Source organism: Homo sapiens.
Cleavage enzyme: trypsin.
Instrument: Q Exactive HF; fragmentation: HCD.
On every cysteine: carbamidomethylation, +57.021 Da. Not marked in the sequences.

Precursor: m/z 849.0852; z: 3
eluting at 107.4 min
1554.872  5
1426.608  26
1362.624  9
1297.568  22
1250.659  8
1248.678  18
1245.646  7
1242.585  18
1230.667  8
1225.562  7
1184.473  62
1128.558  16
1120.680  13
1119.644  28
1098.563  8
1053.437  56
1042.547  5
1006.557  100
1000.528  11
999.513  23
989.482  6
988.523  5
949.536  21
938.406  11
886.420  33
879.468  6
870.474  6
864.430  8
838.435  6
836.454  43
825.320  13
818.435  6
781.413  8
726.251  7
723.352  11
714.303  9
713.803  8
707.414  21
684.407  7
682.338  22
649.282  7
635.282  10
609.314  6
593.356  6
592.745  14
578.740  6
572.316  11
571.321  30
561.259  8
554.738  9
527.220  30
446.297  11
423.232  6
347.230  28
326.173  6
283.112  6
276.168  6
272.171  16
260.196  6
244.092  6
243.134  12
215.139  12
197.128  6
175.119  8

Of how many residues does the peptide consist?
Length: 21 residues.

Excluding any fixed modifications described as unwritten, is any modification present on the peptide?
Yes: oxidation on M1.

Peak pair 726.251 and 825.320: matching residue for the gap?
The gap is 99.069, which matches valine (V), residue mass 99.068.

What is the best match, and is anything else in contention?
M[+15.9949]YDYHVLDMIELGIENFVSLK
Chance of being right: 99%
Could also be: n/a

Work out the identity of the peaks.
| m/z | ion |
|---|---|
| 215.139 | y4-NH3++ |
| 243.134 | internal IE |
| 244.092 | internal EN |
| 260.196 | y2 |
| 283.112 | a2 |
| 347.230 | y3 |
| 446.297 | y4 |
| 527.220 | b8++ |
| 592.745 | b9++ |
| 593.356 | y5 |
| 649.282 | b10++ |
| 707.414 | y6 |
| 713.803 | b11++ |
| 714.303 | b11++ isotope |
| 726.251 | b5 |
| 818.435 | y7-H2O |
| 825.320 | b6 |
| 836.454 | y7 |
| 938.406 | b7 |
| 949.536 | y8 |
| 1006.557 | y9 |
| 1053.437 | b8 |
| 1119.644 | y10 |
| 1184.473 | b9 |
| 1230.667 | y11-H2O |
| 1248.678 | y11 |
| 1297.568 | b10 |
| 1426.608 | b11 |

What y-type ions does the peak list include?
y2, y3, y4, y5, y6, y7, y8, y9, y10 and y11.

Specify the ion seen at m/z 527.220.
The ion at m/z 527.220 is b8++, corresponding to the first 8 residues (MYDYHVLD), charge 2+.

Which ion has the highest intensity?
m/z 1006.557 represents y9, namely the last 9 residues (GIENFVSLK), charge 1+.